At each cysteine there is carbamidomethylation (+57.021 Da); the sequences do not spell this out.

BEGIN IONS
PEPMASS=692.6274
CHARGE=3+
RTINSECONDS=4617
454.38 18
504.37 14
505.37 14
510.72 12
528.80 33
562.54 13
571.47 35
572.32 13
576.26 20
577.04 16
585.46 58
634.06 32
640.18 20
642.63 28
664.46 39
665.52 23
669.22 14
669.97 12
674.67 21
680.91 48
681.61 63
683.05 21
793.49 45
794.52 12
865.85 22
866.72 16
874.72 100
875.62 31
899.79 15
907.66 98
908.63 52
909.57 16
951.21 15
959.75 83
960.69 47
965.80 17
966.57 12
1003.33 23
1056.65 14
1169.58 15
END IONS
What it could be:
* ASGLGDHCE(me)DINECLEDK (35%)
* ASGLGD(me)HCEDINECLEDK (30%)
* ASGLGDHCED(me)INECLEDK (25%)
Protein's organism: Homo sapiens
What each peak is (top candidate): 504.37 (y4) | 664.46 (y5) | 793.49 (y6) | 907.66 (y7) | 454.38 (y7++) | 874.72 (y14++) | 959.75 (y16++) | 1003.33 (y17++) | 669.22 (y17+++) | 1056.65 (b10) | 528.80 (b10++) | 1169.58 (b11) | 585.46 (b11++) | 642.63 (b12++) | 965.80 (b17++) | 640.18 (y10++ or y16+++) | 794.52 (y6 isotope) | 908.63 (y7 isotope)

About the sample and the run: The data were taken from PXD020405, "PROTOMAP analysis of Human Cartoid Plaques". Sample species: Homo sapiens. The study compares the proteome of ruptured (ulcerated) regions of human carotid atherosclerotic plaques with stable plaque tissue from the same specimens, using the PROTOMAP approach. Sample details: material: carotid atherosclerotic plaque tissue; clinical group: carotid atherosclerosis; method: SDS-PAGE in-gel tryptic digest, label-free LC-MS/MS; fraction: gel band 2. Digestion of the proteins employed trypsin. Ions fragmented via CID. Low-resolution MS/MS; allow 0.5 m/z on fragment masses.